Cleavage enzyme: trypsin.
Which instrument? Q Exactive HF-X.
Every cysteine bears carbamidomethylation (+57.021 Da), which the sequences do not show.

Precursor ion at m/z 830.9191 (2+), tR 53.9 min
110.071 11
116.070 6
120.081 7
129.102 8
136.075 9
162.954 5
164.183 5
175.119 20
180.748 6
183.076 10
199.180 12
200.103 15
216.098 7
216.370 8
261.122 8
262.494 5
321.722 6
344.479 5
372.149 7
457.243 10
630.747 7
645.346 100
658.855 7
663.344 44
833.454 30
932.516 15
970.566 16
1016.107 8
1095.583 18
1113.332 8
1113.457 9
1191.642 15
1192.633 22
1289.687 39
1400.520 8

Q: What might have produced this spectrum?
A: {"AQGDPPYVAVPYLDR": "almost certain, 99%"}

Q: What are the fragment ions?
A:
136.075: Imm-Y
175.119: y1
183.076: b2-NH3
200.103: b2
261.122: int. PY
372.149: b4
457.243: int. PPYV
645.346: y11++
663.344: y5
833.454: y7
932.516: y8
1095.583: y9
1192.633: y10
1289.687: y11

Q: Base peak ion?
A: The ion at m/z 645.346 is y11++, corresponding to the last 11 residues (PPYVAVPYLDR), charge 2+.

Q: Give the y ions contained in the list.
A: y1, y5, y7, y8, y9, y10 and y11.

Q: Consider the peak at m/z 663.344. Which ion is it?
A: m/z 663.344 is identified as y5, representing the last 5 residues (PYLDR), charge 1+.

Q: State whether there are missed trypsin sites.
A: No, none.